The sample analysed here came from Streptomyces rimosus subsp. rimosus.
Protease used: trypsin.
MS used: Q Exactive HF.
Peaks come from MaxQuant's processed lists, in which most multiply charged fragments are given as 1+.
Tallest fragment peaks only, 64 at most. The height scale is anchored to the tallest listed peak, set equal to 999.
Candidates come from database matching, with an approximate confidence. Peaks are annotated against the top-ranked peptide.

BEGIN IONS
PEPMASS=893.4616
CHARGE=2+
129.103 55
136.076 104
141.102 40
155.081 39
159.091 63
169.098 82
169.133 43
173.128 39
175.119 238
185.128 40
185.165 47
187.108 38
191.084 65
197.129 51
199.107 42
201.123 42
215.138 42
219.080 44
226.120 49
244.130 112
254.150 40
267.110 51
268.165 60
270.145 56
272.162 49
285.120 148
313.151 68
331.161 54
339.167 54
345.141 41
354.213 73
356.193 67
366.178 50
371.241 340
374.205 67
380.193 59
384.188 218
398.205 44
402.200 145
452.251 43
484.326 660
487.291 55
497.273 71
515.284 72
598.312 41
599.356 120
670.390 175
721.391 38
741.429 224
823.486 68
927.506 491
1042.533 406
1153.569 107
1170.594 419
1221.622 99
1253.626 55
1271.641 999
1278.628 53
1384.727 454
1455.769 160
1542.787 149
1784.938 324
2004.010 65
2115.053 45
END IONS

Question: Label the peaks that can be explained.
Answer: 175.119 [y1 +R], 371.241 [y3 +PV], 484.326 [y4 +L], 599.356 [y5 +D], 670.390 [y6 +A], 741.429 [y7 +A], 927.506 [y8 +W], 1042.533 [y9 +D], 1170.594 [y10 +Q], 1271.641 [y11 +T], 1384.727 [y12 +L], 1455.769 [y13 +A], 1542.787 [y14 +S], 244.130 [b3 +SGV], 331.161 [b4 +S], 402.200 [b5 +A], 515.284 [b6 +L], 354.213 [y3-NH3], 1153.569 [y10-NH3], 1253.626 [y11-H2O], 226.120 [b3-H2O], 313.151 [b4-H2O], 384.188 [b5-H2O], 497.273 [b6-H2O], 374.205 [a5], 487.291 [a6], 169.098 [VS-H2O internal], 169.133 [PV-CO internal], 185.128 [AL internal], 187.108 [VS internal], 197.129 [PV internal], 215.138 [LT internal], 254.150 [SAL-H2O internal], 272.162 [SAL internal], 345.141 [TQD internal], 159.091 [immonium W]

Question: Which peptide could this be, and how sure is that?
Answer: SGVSALTQDWAADLPVR - 0.99